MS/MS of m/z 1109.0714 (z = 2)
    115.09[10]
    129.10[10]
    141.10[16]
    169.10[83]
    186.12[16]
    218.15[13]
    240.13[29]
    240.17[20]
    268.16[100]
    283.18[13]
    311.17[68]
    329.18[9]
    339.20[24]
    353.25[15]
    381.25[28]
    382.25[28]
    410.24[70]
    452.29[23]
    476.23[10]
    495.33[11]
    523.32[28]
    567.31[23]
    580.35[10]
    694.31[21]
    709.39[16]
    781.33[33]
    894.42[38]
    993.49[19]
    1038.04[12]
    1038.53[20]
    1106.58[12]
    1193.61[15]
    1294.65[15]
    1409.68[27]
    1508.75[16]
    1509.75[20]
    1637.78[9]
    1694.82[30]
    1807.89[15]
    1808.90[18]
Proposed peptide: AAPAVLGEVDTSLVLSSMEEAK
Est. probability: 99%
Runners-up: none
Modifications: none | Calculated monoisotopic mass: 2216.1246 Da | From protein: Myeloperoxidase (MPO, P05164) | Position in protein: 49-70 | Protein's organism: Homo sapiens | Measured neutral mass: 2216.128 Da
Fragment ions:
    115.09[10] [a2]
    129.10[10] [y1-H2O]
    141.10[16] [AP-CO internal]
    169.10[83] [AP internal]
    186.12[16] [?]
    218.15[13] [y2]
    240.13[29] [b3]
    240.17[20] [?]
    268.16[100] [PAV internal]
    283.18[13] [a4]
    311.17[68] [b4]
    329.18[9] [y3-H2O]
    339.20[24] [APAV internal]
    353.25[15] [?]
    381.25[28] [PAVL internal]
    382.25[28] [a5]
    410.24[70] [b5]
    452.29[23] [?]
    476.23[10] [y4]
    495.33[11] [a6]
    523.32[28] [b6]
    567.31[23] [PAVLGE internal]
    580.35[10] [b7]
    694.31[21] [y6]
    709.39[16] [b8]
    781.33[33] [?]
    894.42[38] [y8]
    993.49[19] [y9]
    1038.04[12] [y20²⁺]
    1038.53[20] [y20²⁺ M+1]
    1106.58[12] [y10]
    1193.61[15] [y11]
    1294.65[15] [y12]
    1409.68[27] [y13]
    1508.75[16] [y14]
    1509.75[20] [y14 M+1]
    1637.78[9] [y15]
    1694.82[30] [y16]
    1807.89[15] [y17]
    1808.90[18] [y17 M+1]

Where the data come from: The sample derives from Homo sapiens. Sample conditions: strain: primary erythroid progenitor (CFU-E) cells; material: whole cell lysate; clinical group: healthy donor; treatment: unstimulated, growth factor deprived; method: label-free LC-MS/MS, Q Exactive. MS/MS fragmentation: HCD.